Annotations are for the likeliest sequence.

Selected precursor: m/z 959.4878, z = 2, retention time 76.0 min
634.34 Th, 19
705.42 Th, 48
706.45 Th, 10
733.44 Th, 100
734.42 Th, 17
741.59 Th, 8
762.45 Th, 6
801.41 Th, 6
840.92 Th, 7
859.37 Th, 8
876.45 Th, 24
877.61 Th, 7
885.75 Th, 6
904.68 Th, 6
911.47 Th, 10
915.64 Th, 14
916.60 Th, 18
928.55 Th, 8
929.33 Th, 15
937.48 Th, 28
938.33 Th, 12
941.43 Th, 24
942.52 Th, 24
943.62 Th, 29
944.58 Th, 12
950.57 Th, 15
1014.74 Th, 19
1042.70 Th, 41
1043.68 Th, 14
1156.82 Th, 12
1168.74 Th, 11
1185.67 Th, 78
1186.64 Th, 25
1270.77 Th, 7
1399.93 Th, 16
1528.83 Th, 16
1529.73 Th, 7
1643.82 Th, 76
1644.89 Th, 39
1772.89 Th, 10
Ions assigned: 634.34 -> b5, 705.42 -> a6, 733.44 -> b6, 734.42 -> b6 iso1, 762.45 -> y6, 859.37 -> y7-NH3, 876.45 -> y7, 877.61 -> y7 iso1, 915.64 -> a8, 943.62 -> b8, 944.58 -> b8 iso1, 950.57 -> precursor-H2O(2+), 1042.70 -> b9, 1043.68 -> b9 iso1, 1156.82 -> b10, 1185.67 -> y10, 1186.64 -> y10 iso1, 1270.77 -> b11, 1399.93 -> b12, 1528.83 -> b13, 1529.73 -> b13 iso1, 1643.82 -> b14, 1644.89 -> b14 iso1
Putative peptide: (cam)-YRISGVPIVNNEEDQK (prob. 55%)

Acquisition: Material from Bacillus subtilis subsp. subtilis str. 168 was analysed. Recorded for this sample: strain: 168 trp+; material: cells; extract: Lys-C digest; method: LTQ Orbitrap Elite, CID. Dissociation method: CID. Fragment masses are of low resolution, good to about 0.5 m/z.